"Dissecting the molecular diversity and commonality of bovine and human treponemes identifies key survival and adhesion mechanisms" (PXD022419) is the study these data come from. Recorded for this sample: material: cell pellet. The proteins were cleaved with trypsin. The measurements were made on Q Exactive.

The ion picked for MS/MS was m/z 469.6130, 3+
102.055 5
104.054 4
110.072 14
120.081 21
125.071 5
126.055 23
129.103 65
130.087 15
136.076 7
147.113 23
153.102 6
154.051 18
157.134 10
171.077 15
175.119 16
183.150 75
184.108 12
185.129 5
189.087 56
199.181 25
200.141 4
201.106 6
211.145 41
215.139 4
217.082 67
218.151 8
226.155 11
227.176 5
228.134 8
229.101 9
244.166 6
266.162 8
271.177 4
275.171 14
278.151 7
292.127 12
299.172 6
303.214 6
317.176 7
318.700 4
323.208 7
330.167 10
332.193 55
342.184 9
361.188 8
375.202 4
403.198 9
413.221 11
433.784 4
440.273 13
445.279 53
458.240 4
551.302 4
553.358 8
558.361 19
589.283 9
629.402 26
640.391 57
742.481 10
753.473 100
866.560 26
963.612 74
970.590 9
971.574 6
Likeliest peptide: NPPKPMIAIIGGAK
Conf.: 99%
Chemical formula: C64H111N17O16S | Calculated mass: 1405.8115 Da | Bonds covered: 8 of 13 | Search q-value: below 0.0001 | Precursor neutral mass: 1405.817 Da | Order not shown by the fragments: N1-M6
Peak assignments:
- imm M, 104.05
- y1-H2O, 129.10
- y1-NH3, 130.09
- y1, 147.11
- a2, 184.11
- y2-H2O, 200.14
- y2, 218.15
- internal IGG, 228.13
- y3, 275.17
- b3-NH3, 292.13
- internal IGGA, 299.17
- internal PPK, 323.21
- y4, 332.19
- internal PMI, 342.18
- internal PMIA, 413.22
- y5, 445.28
- internal PPKPM, 551.30
- y6, 558.36
- y7, 629.40
- y8, 742.48
Probable co-eluting peptide: SEIIPIISLHKR/3 at m/z 469.29, with y1 175.12, b2 217.08, y2 303.21, b3 330.17, y3 440.27, y4 553.36, y5 640.39, y6 753.47, y7 866.56, y8 963.61